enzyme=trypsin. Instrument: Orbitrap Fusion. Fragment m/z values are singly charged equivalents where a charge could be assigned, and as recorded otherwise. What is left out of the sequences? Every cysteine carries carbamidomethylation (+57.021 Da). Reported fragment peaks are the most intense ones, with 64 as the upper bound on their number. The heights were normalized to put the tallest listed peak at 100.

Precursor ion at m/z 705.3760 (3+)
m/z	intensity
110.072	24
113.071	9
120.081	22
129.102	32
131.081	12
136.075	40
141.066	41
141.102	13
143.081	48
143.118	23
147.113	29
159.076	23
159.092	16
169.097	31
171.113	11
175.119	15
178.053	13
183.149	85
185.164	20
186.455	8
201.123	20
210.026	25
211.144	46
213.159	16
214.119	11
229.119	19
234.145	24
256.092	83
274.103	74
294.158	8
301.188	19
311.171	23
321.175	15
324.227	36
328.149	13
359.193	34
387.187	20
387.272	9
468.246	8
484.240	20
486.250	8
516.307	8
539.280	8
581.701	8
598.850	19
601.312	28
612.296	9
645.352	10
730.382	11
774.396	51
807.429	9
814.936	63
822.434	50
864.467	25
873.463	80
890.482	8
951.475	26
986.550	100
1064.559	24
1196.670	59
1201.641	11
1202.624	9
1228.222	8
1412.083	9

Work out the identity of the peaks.
y1 147.11 | y2 234.15 | y3 321.18 | y4 484.24 | y6 612.30 | y8 822.43 | y9 951.48 | y10 1064.56 | y11^2+ 601.31 | y16^2+ 814.94 | y17^2+ 864.47 | b2 159.08 | b3 274.10 | b4 387.19 | b5 486.25 | y1-18 129.10 | b2-18 141.07 | b3-18 256.09 | b5-18 468.25 | b6-18 539.28 | a2 131.08 | a4 359.19 | int(GVH) 294.16 | immonium H 110.07 | immonium Y 136.08

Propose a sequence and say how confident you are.
GTDLVAVTGVHIEPLGAYSSK - secure

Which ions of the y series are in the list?
y1, y2, y3, y4, y6, y8, y9, y10, y11, y16 and y17.

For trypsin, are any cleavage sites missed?
None.